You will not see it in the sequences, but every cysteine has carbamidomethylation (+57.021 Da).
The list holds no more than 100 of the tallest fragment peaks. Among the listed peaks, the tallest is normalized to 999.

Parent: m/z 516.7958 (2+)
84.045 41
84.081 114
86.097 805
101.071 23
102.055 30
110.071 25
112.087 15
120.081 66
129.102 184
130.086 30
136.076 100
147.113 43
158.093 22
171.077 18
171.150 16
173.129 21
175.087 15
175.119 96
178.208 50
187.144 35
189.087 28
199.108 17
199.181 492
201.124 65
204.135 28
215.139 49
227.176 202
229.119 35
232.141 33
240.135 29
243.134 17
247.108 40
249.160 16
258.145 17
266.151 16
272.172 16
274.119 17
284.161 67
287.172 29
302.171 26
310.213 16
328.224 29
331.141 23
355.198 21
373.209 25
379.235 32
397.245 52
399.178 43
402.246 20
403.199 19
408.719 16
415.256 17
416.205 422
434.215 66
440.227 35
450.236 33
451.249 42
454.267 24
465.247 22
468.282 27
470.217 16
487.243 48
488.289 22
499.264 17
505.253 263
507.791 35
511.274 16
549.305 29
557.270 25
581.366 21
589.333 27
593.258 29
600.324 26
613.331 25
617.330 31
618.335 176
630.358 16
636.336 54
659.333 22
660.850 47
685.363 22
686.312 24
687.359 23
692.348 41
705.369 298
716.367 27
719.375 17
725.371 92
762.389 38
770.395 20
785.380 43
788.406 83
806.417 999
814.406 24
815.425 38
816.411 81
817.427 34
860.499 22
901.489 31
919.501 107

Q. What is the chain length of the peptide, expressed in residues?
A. Its length is 9 residues.

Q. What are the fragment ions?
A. immonium L/I = 86.10; immonium R-NH3 = 112.09; y1-NH3 = 158.09; internal TS-H2O = 171.08; internal SI-CO = 173.13; y1 = 175.12; internal LT-CO = 187.14; internal TS = 189.09; a2 = 199.18; internal SI = 201.12; internal LT = 215.14; b2 = 227.18; y2 = 232.14; internal AW(ox) = 274.12; internal LTS-H2O = 284.16; internal LTS = 302.17; b3-H2O = 310.21; b3 = 328.22; internal AW(ox)G = 331.14; internal TSIA = 373.21; b4-H2O = 397.25; b4 = 415.26; y3-H2O = 416.21; y3 = 434.22; y8-H2O²⁺ = 451.25; y4-H2O = 487.24; y4 = 505.25; prec-H2O²⁺ = 507.79; b6-H2O = 581.37; y5 = 618.34; y6-H2O = 687.36; y6 = 705.37; y7-H2O = 788.41; y7 = 806.42; y8-H2O = 901.49; y8 = 919.50

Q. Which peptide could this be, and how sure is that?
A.
1. LLTSIAW(ox)GR | secure, 99%

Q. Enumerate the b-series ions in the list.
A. b2, b3 and b4.

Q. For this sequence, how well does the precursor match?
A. +0.6 ppm, based on a calculated m/z of 516.7955.

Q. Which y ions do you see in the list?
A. y1, y2, y3, y4, y5, y6, y7 and y8.

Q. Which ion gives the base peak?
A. The signal at m/z 806.417 is annotated y7: the last 7 residues (TSIAWGR), charge 1+.